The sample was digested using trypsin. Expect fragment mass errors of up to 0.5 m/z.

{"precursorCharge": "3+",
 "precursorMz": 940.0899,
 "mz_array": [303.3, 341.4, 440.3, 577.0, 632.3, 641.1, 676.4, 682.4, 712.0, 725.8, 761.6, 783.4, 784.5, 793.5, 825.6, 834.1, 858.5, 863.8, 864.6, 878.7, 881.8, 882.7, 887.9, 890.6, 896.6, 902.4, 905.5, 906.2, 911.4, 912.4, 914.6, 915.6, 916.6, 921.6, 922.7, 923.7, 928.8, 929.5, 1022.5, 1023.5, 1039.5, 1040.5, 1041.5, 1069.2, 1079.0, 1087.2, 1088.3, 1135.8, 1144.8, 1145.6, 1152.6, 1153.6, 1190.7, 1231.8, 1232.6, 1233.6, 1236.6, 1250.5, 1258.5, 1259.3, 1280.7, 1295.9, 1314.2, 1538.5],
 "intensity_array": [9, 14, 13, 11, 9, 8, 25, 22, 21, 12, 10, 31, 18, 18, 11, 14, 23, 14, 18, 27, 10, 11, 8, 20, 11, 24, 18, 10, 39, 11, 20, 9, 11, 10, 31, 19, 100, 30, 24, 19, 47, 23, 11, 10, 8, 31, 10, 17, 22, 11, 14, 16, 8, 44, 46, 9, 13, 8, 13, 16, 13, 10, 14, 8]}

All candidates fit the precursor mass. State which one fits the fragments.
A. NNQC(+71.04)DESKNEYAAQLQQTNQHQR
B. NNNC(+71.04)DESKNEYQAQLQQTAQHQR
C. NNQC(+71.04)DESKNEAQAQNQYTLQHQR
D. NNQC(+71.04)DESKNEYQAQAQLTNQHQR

Chosen: A (NNQC(+71.04)DESKNEYAAQLQQTNQHQR). Matches (b and y ions) = 26 for A, 10 for B, 13 for C and 17 for D.

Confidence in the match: 0.90
Peak annotations:
| m/z | ion |
|---|---|
| 303.3 | y2 |
| 440.3 | y3 |
| 577.0 | y9^2 |
| 641.1 | y10^2 |
| 676.4 | y11^2 |
| 682.4 | y5 |
| 712.0 | y12^2 |
| 783.4 | y6 |
| 784.5 | y6 M+1 |
| 793.5 | y13^2 |
| 834.1 | b14^2 |
| 890.6 | b15^2 |
| 902.4 | y22^3 |
| 911.4 | y7 |
| 912.4 | y7 M+1 |
| 1022.5 | y17^2 or y8-NH3 |
| 1039.5 | y8 |
| 1040.5 | y8 M+1 |
| 1069.2 | b18^2 |
| 1087.2 | y18^2 |
| 1144.8 | y19^2 |
| 1152.6 | y9 |
| 1231.8 | y20^2 |
| 1258.5 | b21^2 |
| 1280.7 | y10 |
| 1295.9 | y21^2 |
| 1538.5 | b13 |